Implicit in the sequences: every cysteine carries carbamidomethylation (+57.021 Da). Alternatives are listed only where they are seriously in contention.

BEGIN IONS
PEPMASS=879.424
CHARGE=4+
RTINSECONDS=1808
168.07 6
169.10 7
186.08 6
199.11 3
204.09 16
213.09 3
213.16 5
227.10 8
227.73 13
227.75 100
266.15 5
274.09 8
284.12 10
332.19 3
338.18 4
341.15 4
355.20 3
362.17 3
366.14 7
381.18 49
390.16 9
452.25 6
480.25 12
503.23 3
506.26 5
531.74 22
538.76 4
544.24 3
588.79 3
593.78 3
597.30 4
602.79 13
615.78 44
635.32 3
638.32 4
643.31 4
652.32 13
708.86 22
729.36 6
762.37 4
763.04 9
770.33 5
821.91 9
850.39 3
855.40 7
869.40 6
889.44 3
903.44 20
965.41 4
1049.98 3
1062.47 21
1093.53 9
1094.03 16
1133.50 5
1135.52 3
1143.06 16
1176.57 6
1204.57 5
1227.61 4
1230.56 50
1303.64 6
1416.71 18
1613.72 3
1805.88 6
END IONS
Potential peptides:
  SLHTASPSHSAQVLPEYPPADVPAPDQTDSSGQK | 0.99
Calculated monoisotopic mass: 3513.6648 Da
Intensity explained: 68%
Precursor neutral mass: 3513.667 Da
Order not shown by the fragments: S1-H3, T4-S6, P7-A11, P15-E16, P18-D21, Q27-D29, G32-K34
Fragment matches: internal PA (169.10), internal PE-CO (199.11), internal PD (213.09), internal VL (213.16), internal PE (227.10), internal PPA (266.15), internal PAD (284.12), y3 (332.19), b3 (338.18), internal PDQ (341.15), internal PPAD (381.18), internal PEY (390.16), internal PPADV (480.25), y5 (506.26), y10²⁺ (531.74), b11²⁺ (538.76), b12-H2O²⁺ (593.78), b6 (597.30), b12²⁺ (602.79), y12²⁺ (615.78), b13-H2O²⁺ (643.31), b13²⁺ (652.32), b14²⁺ (708.86), b21³⁺ (729.36), b22³⁺ (762.37), b16²⁺ (821.91), y8 (850.39), y17²⁺ (855.40), b17²⁺ (903.44), y9 (965.41), y20²⁺ (1049.98), y10 (1062.47), b21²⁺ (1093.53), b21²⁺ iso1 (1094.03), y11 (1133.50), b22²⁺ (1143.06), a12 (1176.57), b12 (1204.57), y12 (1230.56), b13 (1303.64), b14 (1416.71), b17 (1805.88)

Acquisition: Digestion: trypsin. The experiment used HCD for fragmentation.